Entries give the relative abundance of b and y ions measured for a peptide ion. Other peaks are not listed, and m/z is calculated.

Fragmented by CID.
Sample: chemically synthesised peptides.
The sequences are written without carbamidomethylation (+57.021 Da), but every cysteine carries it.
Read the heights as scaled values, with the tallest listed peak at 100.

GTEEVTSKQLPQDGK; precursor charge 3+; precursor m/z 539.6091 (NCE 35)
544.273|100.0 <y5>
729.875|92.4 <y13^2+>
480.735|40.9 <b9^2+>
665.354|31.8 <y12^2+>
272.640|30.8 <y5^2+>
785.415|28.8 <y7>
516.230|28.7 <b5>
657.357|25.4 <y6>
416.706|23.9 <b8^2+>
551.299|23.4 <y10^2+>
960.463|20.9 <b9>
600.833|19.7 <y11^2+>
319.161|13.5 <y3>
417.162|13.5 <b4>
1073.547|13.3 <b10>
832.405|10.9 <b8>
393.211|10.9 <y7^2+>
204.134|10.0 <y2>
329.182|9.5 <y6^2+>
500.775|9.5 <y9^2+>
457.259|8.9 <y8^2+>
649.833|7.0 <b12^2+>
707.346|6.8 <b13^2+>
617.278|5.1 <b6>
704.310|4.5 <b7>
447.220|4.3 <y4>
735.857|4.2 <b14^2+>
288.119|2.4 <b3>
159.076|1.7 <b2>
780.399|0.5 <y14^2+>
913.510|0.5 <y8>
160.084|0.5 <y3^2+>
224.114|0.4 <y4^2+>
1000.542|0.2 <y9>
1170.600|0.1 <b11>
1101.590|0.1 <y10>

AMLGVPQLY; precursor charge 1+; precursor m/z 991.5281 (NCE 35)
520.277|100.0 <y4>
810.454|31.3 <b8>
697.370|6.7 <b7>
789.451|6.3 <y7>
472.259|3.3 <b5>
619.345|1.8 <y5>
676.366|1.7 <y6>
569.312|0.7 <b6>
423.224|0.5 <y3>
373.190|0.5 <b4>
920.491|0.1 <y8>
295.165|0.1 <y2>
316.169|0.1 <b3>

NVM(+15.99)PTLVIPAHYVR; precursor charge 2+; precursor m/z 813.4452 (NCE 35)
1265.736|100.0 <y11>
742.399|85.1 <y6>
706.890|59.4 <y12^2+>
954.552|41.5 <y8>
855.484|40.5 <y7>
884.491|22.0 <b8>
633.372|18.3 <y11^2+>
771.407|17.1 <b7>
361.154|11.7 <b3>
1067.636|10.6 <y9>
672.339|8.9 <b6>
756.424|8.6 <y13^2+>
437.251|5.7 <y3>
574.310|5.0 <y4>
1168.684|4.5 <y10>
1451.771|3.8 <b13>
1189.640|3.7 <b11>
1412.772|3.1 <y12>
584.846|3.0 <y10^2+>
645.347|2.9 <y5>
559.254|2.8 <b5>
1352.703|1.7 <b12>
1052.581|1.5 <b10>
726.389|1.5 <b13^2+>
676.855|1.1 <b12^2+>
458.207|0.9 <b4>
981.544|0.9 <b9>
274.187|0.8 <y2>
534.322|0.8 <y9^2+>
595.324|0.8 <b11^2+>
428.245|0.5 <y7^2+>
1511.840|0.1 <y13>

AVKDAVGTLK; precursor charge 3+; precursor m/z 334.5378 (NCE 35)
418.266|100.0 <y4>
292.674|49.6 <b6^2+>
485.272|22.0 <b5>
209.637|10.9 <y4^2+>
171.113|8.2 <b2>
584.340|7.7 <b6>
465.785|5.8 <y9^2+>
361.245|4.9 <y3>
259.171|3.7 <y5^2+>
260.197|3.5 <y2>
414.235|3.1 <b4>
243.140|3.1 <b5^2+>
321.184|3.0 <b7^2+>
517.334|1.6 <y5>
428.250|1.1 <b9^2+>
181.126|1.0 <y3^2+>
147.113|0.8 <y1>
130.602|0.5 <y2^2+>
207.621|0.4 <b4^2+>
641.362|0.4 <b7>
299.208|0.4 <b3>
352.203|0.3 <y7^2+>
294.689|0.2 <y6^2+>
703.398|0.2 <y7>
588.372|0.1 <y6>
742.409|0.1 <b8>
150.108|0.1 <b3^2+>

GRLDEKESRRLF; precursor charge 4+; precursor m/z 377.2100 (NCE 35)
442.241|100.0 <b4>
355.533|99.7 <y8^3+>
339.706|30.8 <y5^2+>
404.227|13.6 <y6^2+>
414.714|7.6 <b7^2+>
312.519|4.8 <y7^3+>
468.275|4.2 <y7^2+>
571.283|1.8 <b5>
214.130|1.0 <b2>
532.796|0.9 <y8^2+>
393.875|0.9 <y9^3+>
327.214|0.7 <b3>
431.570|0.5 <y10^3+>
166.086|0.4 <y1>
590.309|0.4 <y9^2+>
699.378|0.3 <b6>
357.856|0.3 <b9^3+>
409.890|0.3 <b10^3+>
296.190|0.2 <y4^2+>
279.170|0.2 <y2>
276.812|0.2 <b7^3+>
435.271|0.2 <y3>
646.852|0.1 <y10^2+>
458.230|0.1 <b8^2+>
286.145|0.1 <b5^2+>
483.604|0.1 <y11^3+>
536.281|0.1 <b9^2+>
269.821|0.1 <y6^3+>
678.405|0.1 <y5>
828.421|0.1 <b7>
591.373|0.1 <y4>
218.139|0.1 <y3^2+>

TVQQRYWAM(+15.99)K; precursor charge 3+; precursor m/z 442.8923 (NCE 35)
563.777|100.0 <y8^2+>
201.123|12.4 <b2>
499.747|10.9 <y7^2+>
613.311|4.4 <y9^2+>
613.342|4.4 <b5>
551.265|2.5 <y4>
388.706|1.8 <b6^2+>
435.718|1.7 <y6^2+>
365.185|1.5 <y3>
481.746|1.4 <b7^2+>
714.328|1.2 <y5>
329.182|1.1 <b3>
307.174|0.9 <b5^2+>
517.264|0.5 <b8^2+>
276.136|0.5 <y4^2+>
183.096|0.5 <y3^2+>
590.782|0.4 <b9^2+>
457.241|0.3 <b4>
294.148|0.2 <y2>
147.113|0.2 <y1>
147.578|0.2 <y2^2+>
357.668|0.1 <y5^2+>
776.405|0.1 <b6>
962.484|0.1 <b7>
870.429|0.1 <y6>
998.488|0.1 <y7>